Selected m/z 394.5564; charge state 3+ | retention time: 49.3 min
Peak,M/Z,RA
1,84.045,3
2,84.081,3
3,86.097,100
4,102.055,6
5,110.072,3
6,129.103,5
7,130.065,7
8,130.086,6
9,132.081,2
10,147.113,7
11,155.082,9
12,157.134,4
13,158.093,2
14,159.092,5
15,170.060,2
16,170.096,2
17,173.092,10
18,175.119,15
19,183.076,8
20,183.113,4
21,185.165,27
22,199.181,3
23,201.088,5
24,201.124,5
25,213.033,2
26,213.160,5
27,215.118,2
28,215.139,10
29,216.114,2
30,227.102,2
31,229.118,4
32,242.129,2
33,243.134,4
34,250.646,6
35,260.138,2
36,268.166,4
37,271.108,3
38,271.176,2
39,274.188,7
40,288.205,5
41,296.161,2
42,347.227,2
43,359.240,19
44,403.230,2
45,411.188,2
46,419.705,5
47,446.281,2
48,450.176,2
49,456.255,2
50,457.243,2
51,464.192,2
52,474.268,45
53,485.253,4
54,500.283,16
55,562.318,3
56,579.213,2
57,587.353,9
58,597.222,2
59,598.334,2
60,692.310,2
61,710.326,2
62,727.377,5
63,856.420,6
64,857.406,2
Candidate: LVLEENHSIK (prob. 0.99)
Formula: C52H88N14O17; Theoretical neutral mass: 1180.6452 Da; Explained intensity: 43%; Bonds covered: 6 of 9; Precursor neutral mass: 1180.647 Da
Peak identities: {"147.113": "y1+", "347.227": "y3+", "598.334": "y5+", "727.377": "y6+", "856.420": "y7+", "485.253": "y8++", "213.160": "b2+", "129.103": "y1-H2O+", "130.086": "y1-NH3+", "419.705": "y7-H2O++", "185.165": "a2+", "84.045": "E-H2O immonium", "84.081": "K-NH3 immonium", "86.097": "L/I immonium", "102.055": "E immonium", "110.072": "H immonium"}

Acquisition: The study covers Caenorhabditis elegans and Homo sapiens. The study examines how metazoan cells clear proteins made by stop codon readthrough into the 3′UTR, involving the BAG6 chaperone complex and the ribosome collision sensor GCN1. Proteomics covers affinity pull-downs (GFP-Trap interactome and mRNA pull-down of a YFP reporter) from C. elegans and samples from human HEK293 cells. Digested with trypsin. Recorded with HCD fragmentation (instrument: Q Exactive HF).